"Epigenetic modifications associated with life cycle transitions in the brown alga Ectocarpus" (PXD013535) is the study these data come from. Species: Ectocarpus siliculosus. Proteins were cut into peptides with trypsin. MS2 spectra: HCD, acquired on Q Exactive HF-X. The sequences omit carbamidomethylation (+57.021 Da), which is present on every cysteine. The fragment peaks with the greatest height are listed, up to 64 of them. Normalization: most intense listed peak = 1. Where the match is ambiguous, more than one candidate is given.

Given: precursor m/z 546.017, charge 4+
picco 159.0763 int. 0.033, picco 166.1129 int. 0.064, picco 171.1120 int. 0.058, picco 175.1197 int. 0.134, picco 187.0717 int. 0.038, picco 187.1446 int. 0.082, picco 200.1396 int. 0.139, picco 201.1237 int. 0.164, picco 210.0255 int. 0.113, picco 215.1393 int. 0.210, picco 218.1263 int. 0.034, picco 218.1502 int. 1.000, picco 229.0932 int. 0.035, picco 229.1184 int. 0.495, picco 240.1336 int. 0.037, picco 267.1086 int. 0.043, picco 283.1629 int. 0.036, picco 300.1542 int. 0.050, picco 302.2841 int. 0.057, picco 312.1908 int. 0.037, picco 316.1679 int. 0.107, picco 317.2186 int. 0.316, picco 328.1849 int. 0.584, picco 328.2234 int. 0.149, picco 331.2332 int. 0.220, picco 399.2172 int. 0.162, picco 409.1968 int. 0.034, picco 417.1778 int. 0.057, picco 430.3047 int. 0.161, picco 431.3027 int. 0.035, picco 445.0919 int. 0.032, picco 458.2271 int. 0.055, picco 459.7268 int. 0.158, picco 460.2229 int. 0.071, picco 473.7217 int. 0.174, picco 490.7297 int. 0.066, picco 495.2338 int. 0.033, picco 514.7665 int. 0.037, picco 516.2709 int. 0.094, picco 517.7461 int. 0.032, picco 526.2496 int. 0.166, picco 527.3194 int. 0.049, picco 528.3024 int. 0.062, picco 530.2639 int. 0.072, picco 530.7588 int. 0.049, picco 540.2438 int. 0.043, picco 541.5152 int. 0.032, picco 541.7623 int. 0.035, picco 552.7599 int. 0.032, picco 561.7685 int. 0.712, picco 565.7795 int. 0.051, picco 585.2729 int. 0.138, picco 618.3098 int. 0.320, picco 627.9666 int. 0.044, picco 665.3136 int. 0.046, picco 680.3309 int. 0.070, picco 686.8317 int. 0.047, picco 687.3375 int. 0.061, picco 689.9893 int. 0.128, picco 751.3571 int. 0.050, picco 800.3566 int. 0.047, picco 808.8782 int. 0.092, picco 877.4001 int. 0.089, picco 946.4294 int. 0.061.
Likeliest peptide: LGEKHDEHIAAYGEGNERR (firm)
Elemental formula: C91H141N31O32; Intensity explained: 39%; Order not shown by the fragments: G13-E14, G15-E17
Peak assignments:
y2 2+: 166.1129
b2: 171.1120
y1: 175.1197
b5 2+: 283.1629
b3: 300.1542
y5 2+: 316.1679
y7 2+: 409.1968
y12 3+: 458.2271
b8 2+: 473.7217
y8 2+: 490.7297
y18 4+: 517.7461
y9 2+: 526.2496
b9 2+: 530.2639
precursor-H2O 4+: 541.5152
precursor-NH3 4+: 541.7623
y10-H2O 2+: 552.7599
y10 2+: 561.7685
b10 2+: 565.7795
y15 3+: 585.2729
y11 2+: 618.3098
y16 3+: 627.9666
b6: 680.3309
y12 2+: 686.8317
y12 2+ isotope: 687.3375
y18 3+: 689.9893
y13 2+: 751.3571
y7-NH3: 800.3566
y14 2+: 808.8782
y15 2+: 877.4001
b8: 946.4294